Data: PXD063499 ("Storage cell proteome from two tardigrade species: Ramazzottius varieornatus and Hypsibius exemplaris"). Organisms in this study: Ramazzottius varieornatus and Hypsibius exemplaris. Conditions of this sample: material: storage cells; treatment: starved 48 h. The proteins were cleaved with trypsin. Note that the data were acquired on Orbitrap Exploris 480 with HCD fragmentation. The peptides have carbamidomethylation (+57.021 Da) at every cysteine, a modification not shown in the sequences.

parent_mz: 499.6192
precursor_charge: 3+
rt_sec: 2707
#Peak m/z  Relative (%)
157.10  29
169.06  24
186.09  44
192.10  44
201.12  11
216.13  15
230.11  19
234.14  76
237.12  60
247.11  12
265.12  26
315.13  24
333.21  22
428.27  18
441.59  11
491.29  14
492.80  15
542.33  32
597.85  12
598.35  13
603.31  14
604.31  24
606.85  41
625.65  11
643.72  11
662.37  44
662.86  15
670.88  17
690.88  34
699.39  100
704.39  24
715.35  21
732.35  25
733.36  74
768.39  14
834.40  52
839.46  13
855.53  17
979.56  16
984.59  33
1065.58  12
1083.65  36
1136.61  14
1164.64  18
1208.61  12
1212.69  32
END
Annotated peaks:
mz,ion
234.14,y2 +SK
333.21,y3 +V
855.53,y8
428.27,y8++
984.59,y9 +E
492.80,y9++
1083.65,y10 +V
542.33,y10++
1212.69,y11 +E
606.85,y11++
670.88,y12++ +Q
699.39,y13++ +G
157.10,b2 +VG
1164.64,b11
216.13,y2-H2O
597.85,y11-H2O++
662.37,y12-NH3++
690.88,y13-NH3++
186.09,internal-GQ
315.13,internal-GQE
598.35,y11-H2O++ iso1
Interpretation: VGQEVEVRPGIVSK (99%)
Modified residues: none; Mass error: -0.0 ppm; Backbone bonds with an ion: 8 of 13; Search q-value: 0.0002; Neutral mass: 1495.836 Da; Residues whose order the peaks leave open: V7-I11, S13-K14